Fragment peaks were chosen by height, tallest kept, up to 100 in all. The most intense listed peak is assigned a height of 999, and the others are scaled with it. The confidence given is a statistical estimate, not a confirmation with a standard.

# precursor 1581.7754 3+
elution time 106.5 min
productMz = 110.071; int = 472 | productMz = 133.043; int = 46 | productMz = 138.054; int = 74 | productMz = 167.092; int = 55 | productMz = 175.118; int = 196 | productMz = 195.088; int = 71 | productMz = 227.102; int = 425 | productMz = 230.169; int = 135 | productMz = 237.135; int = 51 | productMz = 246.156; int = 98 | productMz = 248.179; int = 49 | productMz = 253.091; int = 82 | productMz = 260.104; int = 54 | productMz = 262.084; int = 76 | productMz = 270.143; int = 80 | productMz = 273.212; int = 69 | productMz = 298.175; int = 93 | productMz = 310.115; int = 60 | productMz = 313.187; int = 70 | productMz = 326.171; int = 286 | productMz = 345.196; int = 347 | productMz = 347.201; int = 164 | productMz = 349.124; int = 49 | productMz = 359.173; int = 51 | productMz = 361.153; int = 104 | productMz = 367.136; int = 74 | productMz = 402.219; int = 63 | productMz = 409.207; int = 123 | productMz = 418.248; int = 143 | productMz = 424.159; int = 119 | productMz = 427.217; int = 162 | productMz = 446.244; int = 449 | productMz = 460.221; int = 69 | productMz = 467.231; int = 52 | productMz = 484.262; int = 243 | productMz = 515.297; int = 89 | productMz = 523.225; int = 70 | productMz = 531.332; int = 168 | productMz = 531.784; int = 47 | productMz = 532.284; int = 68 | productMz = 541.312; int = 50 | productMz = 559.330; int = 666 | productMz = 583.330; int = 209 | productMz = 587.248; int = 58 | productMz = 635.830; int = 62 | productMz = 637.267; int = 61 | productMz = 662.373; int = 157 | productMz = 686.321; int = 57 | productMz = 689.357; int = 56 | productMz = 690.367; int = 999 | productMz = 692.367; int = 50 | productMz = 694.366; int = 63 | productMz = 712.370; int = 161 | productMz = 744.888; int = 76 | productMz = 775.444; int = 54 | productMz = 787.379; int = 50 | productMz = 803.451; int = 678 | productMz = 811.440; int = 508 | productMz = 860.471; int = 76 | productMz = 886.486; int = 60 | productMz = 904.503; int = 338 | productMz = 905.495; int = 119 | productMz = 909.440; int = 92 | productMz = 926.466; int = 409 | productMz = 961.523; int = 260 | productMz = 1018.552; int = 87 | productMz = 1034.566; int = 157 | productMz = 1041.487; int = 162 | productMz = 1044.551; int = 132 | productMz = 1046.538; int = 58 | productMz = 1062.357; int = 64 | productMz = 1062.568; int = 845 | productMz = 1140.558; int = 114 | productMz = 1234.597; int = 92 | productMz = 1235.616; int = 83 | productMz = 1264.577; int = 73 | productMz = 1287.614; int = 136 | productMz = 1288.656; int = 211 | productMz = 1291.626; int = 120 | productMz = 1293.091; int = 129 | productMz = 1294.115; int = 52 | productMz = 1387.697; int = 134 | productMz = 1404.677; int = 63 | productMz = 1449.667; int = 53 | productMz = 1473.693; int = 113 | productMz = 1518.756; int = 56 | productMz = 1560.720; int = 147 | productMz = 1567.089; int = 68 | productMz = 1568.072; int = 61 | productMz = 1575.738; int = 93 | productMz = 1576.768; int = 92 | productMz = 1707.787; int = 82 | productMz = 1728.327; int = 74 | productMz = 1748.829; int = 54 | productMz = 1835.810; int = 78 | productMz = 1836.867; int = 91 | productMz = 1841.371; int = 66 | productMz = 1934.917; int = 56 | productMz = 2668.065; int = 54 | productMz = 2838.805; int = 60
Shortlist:
  (+229.16)-DTLMITGTPEVTC(+57.02)VVVNVGHDNPEVQ(+0.98)FSWFVDDVEVHTAR (likely)
  (+229.16)-DTLMITGTPEVTC(+57.02)VVVNVGHDNPEVQFSWFVDDVEVHTAR at M+1 (long shot)
  (+229.16)-DTLMITGTPEVTC(+57.02)VVVNVGHDN(+0.98)PEVQFSWFVDDVEVHTAR (long shot)
Measured neutral mass: 4742.304 Da
Fragment ions (first sequence): 690.367 (b4) | 1062.568 (b8) | 803.451 (b5) | 559.330 (b3) | 811.440 (y7) | 110.071 (immonium H) | 446.244 (b2) | 227.102 (internal PE) | 926.466 (y8) | 345.196 (b1) | 904.503 (b6) | 326.171 (internal PEV) | 961.523 (b7) | 484.262 (y4) | 1288.656 (b10) | 583.330 (y5) | 175.118 (y1) | 531.332 (a3) | 347.201 (y3) | 1041.487 (y9) | 427.217 (internal TPEV) | 712.370 (y6) | 1034.566 (a8) | 662.373 (a4) | 1560.720 (y13) | 418.248 (a2) | 1287.614 (y11) | 230.169 (tag ion) | 1044.551 (b8-H2O) | 1293.091 (y22²⁺) | 1291.626 (b22²⁺) | 424.159 (internal GHDN) | 1140.558 (y10) | 1473.693 (y12) | 361.153 (internal VTC(+57.02)) | 246.156 (y2) | 1575.738 (precursor-H2O³⁺) | 909.440 (y8-NH3) | 1836.867 (y15) | 253.091 (internal HD) | 1707.787 (y14) | 262.084 (internal TC(+57.02)) | 1728.327 (y30²⁺) | 367.136 (internal HDN) | 1264.577 (y21²⁺) | 195.088 (internal GH) | 313.187 (internal VVN) | 460.221 (internal VTC(+57.02)V) | 1841.371 (y32²⁺) | 1404.677 (b24²⁺) | 694.366 (y6-H2O) | 310.115 (internal GHD) | 886.486 (b6-H2O) | 587.248 (internal PEVTC(+57.02)) | 1518.756 (b26²⁺) | 167.092 (internal GH-CO) | 260.104 (internal C(+57.02)V) | 467.231 (y4-NH3) | 237.135 (internal VH) | 359.173 (internal C(+57.02)VV) | 541.312 (b3-H2O) | 133.043 (immonium C(cam))

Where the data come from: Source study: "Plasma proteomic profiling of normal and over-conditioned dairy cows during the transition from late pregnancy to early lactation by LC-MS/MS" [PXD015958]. The sample was obtained from Bos taurus. The study asks how the plasma proteome of dairy cows changes during the transition from late pregnancy to early lactation, and whether it differs between over-conditioned (high body condition score) and normal cows. Plasma from 5 cows per group at days -49, +7 and +21 relative to calving was measured by TMT 10plex quantitative proteomics, with a pooled internal standard in each plex. Conditions of this sample: strain: Holstein; material: blood plasma. The digesting enzyme was trypsin. The experiment used Q Exactive Plus as its mass spectrometer.